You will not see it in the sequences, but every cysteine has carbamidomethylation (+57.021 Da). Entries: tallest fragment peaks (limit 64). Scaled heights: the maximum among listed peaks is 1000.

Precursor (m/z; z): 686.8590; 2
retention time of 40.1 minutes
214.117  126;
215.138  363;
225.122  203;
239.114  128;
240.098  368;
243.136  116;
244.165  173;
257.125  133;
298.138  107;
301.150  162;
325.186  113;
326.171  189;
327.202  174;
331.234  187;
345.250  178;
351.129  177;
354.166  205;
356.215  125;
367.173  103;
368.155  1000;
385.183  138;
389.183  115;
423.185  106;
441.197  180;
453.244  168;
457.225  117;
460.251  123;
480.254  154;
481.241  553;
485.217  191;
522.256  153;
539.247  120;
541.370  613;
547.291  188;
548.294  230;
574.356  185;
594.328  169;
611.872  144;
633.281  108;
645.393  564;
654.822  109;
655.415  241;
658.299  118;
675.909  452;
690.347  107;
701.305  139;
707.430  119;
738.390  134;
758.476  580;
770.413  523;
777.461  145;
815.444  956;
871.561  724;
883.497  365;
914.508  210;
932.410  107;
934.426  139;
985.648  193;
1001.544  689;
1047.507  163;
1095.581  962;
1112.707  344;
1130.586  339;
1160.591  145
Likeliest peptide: ELESVCNPIIAK
Estimated confidence: confident
Competing matches: nothing close
Formula: C59H101N15O20S
Calculated monoisotopic mass: 1371.7068 Da
Precursor error: -2.4 ppm
Matched intensity: 28%
Bond coverage: 7 of 11
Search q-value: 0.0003
Protein: Heat shock 70 kDa protein 2 (HSP70-2, P22954)
Protein positions: 604-615
Residues whose order the peaks leave open: E1-L2, P8-I9, I10-K12
Labelled peaks: 815.444 (y7), 1001.544 (y9), 541.370 (y5), 215.138 (a2), 1130.586 (y10), 655.415 (y6), 914.508 (y8), 354.166 (b3-H2O), 225.122 (b2-H2O), 485.217 (int CNPI), 331.234 (y3), 441.197 (b4-H2O), 243.136 (b2), 325.186 (int NPI)

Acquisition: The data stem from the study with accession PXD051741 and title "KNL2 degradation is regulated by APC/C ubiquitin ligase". organism=Arabidopsis thaliana. The sample: extract: IgG bead affinity purification, in-gel tryptic digest. Digestion enzyme: trypsin. Instrument: maXis.